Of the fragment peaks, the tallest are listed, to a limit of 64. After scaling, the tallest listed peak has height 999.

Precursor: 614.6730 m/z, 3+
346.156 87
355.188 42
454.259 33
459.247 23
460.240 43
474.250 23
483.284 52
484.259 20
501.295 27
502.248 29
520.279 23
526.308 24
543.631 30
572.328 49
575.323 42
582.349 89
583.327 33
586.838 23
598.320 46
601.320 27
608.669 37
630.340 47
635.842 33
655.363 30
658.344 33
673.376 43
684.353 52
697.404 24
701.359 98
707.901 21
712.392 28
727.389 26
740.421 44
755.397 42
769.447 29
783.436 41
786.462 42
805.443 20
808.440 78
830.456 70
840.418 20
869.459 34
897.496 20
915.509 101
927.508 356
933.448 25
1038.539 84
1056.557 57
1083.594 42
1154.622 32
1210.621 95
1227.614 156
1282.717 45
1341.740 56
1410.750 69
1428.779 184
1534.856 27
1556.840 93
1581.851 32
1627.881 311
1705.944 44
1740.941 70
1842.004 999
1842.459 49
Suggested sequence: TIAKSATIEPKEVKPET 99%
Modified residues: none; Elemental formula: C81H140N20O28; Calculated monoisotopic mass: 1841.0146 Da; Matched intensity: 71%; Bonds covered: 12 of 16; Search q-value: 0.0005; Species: Rattus norvegicus; Neutral mass: 1840.997 Da
Fragment annotation: 346.156 (y3), 454.259 (internal PKEV), 474.250 (y4), 483.284 (b5-H2O), 484.259 (b5-NH3), 501.295 (b5), 520.279 (y9-NH3²⁺), 572.328 (b6), 582.349 (internal PKEVK), 608.669 (prec-H2O³⁺), 635.842 (y11²⁺), 655.363 (b7-H2O), 673.376 (b7), 684.353 (y6-H2O), 740.421 (b14-NH3²⁺), 769.447 (b8-NH3), 786.462 (b8), 805.443 (y15-H2O²⁺), 830.456 (y7), 897.496 (b9-H2O), 915.509 (b9), 927.508 (y8), 1038.539 (y9-H2O), 1056.557 (y9), 1341.740 (y12), 1410.750 (y13-H2O), 1428.779 (y13), 1556.840 (y14), 1627.881 (y15), 1705.944 (b16-NH3), 1740.941 (y16), 1842.004 (prec)

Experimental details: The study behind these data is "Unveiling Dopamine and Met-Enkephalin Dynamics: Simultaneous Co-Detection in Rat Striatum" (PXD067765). Organism(s): Rattus norvegicus. Fast-scan cyclic voltammetry at carbon microelectrodes was used to co-detect dopamine and met-enkephalin release in rat striatal slices under electrical stimulation of varying parameters. Peptides released from slices were captured on C18 microbeads and analysed by mass spectrometry to validate the enkephalin signals. Measurement was carried out with no protease digestion. The mass spectrometer used for acquisition was timsTOF Pro 2.